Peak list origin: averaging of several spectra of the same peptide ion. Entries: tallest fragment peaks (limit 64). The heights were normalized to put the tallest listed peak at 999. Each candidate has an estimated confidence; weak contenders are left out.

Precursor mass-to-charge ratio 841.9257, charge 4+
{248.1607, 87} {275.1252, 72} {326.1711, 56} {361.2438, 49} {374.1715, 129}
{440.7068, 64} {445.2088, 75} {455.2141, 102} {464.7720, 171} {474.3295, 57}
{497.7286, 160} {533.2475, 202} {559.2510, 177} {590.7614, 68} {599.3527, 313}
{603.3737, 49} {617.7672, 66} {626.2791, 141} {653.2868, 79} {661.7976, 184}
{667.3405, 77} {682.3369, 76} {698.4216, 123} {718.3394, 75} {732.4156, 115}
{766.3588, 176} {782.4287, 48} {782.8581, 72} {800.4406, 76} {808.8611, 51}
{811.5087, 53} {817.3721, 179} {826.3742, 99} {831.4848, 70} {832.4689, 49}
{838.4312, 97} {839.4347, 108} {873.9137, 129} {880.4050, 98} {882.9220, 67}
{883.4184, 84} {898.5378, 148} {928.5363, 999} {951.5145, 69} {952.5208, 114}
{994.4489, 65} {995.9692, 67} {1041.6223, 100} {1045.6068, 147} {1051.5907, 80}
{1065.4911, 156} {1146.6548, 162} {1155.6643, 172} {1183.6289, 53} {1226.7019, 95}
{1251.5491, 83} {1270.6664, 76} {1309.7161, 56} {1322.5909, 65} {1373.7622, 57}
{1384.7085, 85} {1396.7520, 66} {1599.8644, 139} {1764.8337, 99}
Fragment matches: [(248.1607, "y2 +TK"), (361.2438, "y3 +I"), (474.3295, "y4 +L"), (603.3737, "y5 +E"), (732.4156, "y6 +E"), (831.4848, "y7 +V"), (928.5363, "y8 +P"), (464.7720, "y8²⁺"), (1041.6223, "y9 +L"), (1155.6643, "y10 +N"), (1226.7019, "y11 +A"), (1373.7622, "y12 +F"), (1599.8644, "y14 +PE"), (800.4406, "y14²⁺"), (275.1252, "b2 +HH"), (883.4184, "b16²⁺"), (617.7672, "b11-H2O²⁺"), (653.2868, "b12-H2O²⁺"), (326.1711, "internal-PVE"), (374.1715, "internal-PEF"), (445.2088, "internal-PEFA"), (455.2141, "internal-PVEE"), (559.2510, "internal-PEFAN")]
Assignment: HHQAY(diox)VNNANAALESLPEFANLPVEELITK (0.90)
Modified residues: dioxidation on Y5
Theoretical neutral mass: 3363.6735 Da
Intensity explained: 42%
Bond coverage: 13 of 29
Stretches of unproven order: Q3-L16, P17-E18, T29-K30

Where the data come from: The sample was taken from Escherichia coli. Tandem mass spectra were obtained by HCD.